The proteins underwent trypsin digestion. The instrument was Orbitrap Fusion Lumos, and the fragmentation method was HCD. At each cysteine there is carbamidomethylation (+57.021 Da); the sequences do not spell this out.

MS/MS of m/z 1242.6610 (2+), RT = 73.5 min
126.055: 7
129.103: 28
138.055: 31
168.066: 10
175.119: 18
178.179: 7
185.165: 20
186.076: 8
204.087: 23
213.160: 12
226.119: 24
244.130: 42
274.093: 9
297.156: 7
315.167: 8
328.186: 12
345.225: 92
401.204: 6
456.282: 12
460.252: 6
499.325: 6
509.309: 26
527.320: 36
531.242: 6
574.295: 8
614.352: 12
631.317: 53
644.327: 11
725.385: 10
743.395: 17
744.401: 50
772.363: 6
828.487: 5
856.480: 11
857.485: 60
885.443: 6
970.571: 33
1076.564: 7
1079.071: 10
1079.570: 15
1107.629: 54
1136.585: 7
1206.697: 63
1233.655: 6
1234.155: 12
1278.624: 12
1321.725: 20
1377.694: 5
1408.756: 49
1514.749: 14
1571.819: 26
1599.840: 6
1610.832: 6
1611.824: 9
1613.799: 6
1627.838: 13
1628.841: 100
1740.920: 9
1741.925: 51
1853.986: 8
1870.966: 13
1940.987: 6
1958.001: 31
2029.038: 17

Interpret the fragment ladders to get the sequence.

Precursor neutral mass is 2483.307 Da (m/z 1242.6610, charge state 2+).

y ions: C-terminus first, starting mass water plus a proton (19.018):
y1 175.119: +156.101 = R
y3 345.225: +170.106 = a gap that may be A + V, or G + L/I (this step gives no order)
y4 460.252: +115.027 = D
y5 574.295: +114.043 = N
y6 631.317: +57.022 = G
y7 744.401: +113.084 = L/I
y8 857.485: +113.084 = L/I
y9 970.571: +113.086 = L/I
y10 1107.629: +137.058 = H
y11 1206.697: +99.068 = V
y12 1321.725: +115.028 = D
y13 1408.756: +87.031 = S
y14 1571.819: +163.063 = Y
y15 1628.841: +57.022 = G
y16 1741.925: +113.084 = L/I
y17 1870.966: +129.041 = E
y18 1958.001: +87.035 = S
y19 2029.038: +71.037 = A
Step from the last y ion to MH+: 455.28 = a gap that this step does not resolve

b ladder as read from the N-terminus, with a proton (1.007) as the base:
b2 213.160: +212.153 = a gap that may be L/I + V (this step gives no order)
b3 328.186: +115.026 = D
b4 456.282: +128.096 = K
b5 527.320: +71.038 = A
b6 614.352: +87.032 = S
b7 743.395: +129.043 = E
b8 856.480: +113.085 = L/I
b10 1076.564: +220.084 = a gap that may be G + Y (this step gives no order)
b12 1278.624: +202.060 = a gap that may be A + M, or D + S (this step gives no order)
b13 1377.694: +99.070 = V
b14 1514.749: +137.055 = H
b15 1627.838: +113.089 = L/I
b16 1740.920: +113.082 = L/I

Together the steps give (212.153 Da)DKASELGYSDVHLLLGND(170.106 Da)R, with each open stretch written as its mass. L is written for L/I.

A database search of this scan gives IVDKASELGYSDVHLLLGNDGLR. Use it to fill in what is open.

212.153 Da is IV, whose residues add up to 212.152.
170.106 Da is GL, whose residues add up to 170.106.
Whole peptide: calculated 2483.302 Da, measured 2483.307.

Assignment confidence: 99%
Annotated peaks: y1 = 175.119, a2 = 185.165, b2 = 213.160, DK internal = 244.130, DKA internal = 315.167, b3 = 328.186, y3 = 345.225, ASEL internal = 401.204, b4 = 456.282, y4 = 460.252, a5 = 499.325, b5-H2O = 509.309, b5 = 527.320, y5 = 574.295, b6 = 614.352, y6 = 631.317, b7-H2O = 725.385, b7 = 743.395, y7 = 744.401, a8 = 828.487, b8 = 856.480, y8 = 857.485, y9 = 970.571, b10 = 1076.564, y20²⁺ = 1079.071, y20²⁺+i = 1079.570, y10 = 1107.629, y21²⁺ = 1136.585, y11 = 1206.697, precursor-H2O²⁺ = 1233.655, precursor-NH3²⁺ = 1234.155, b12 = 1278.624, y12 = 1321.725, b13 = 1377.694, y13 = 1408.756, b14 = 1514.749, y14 = 1571.819, a15 = 1599.840, y15-NH3 = 1611.824, b15 = 1627.838, y15 = 1628.841, b16 = 1740.920, y16 = 1741.925, y17 = 1870.966, y18-NH3 = 1940.987, y18 = 1958.001, y19 = 2029.038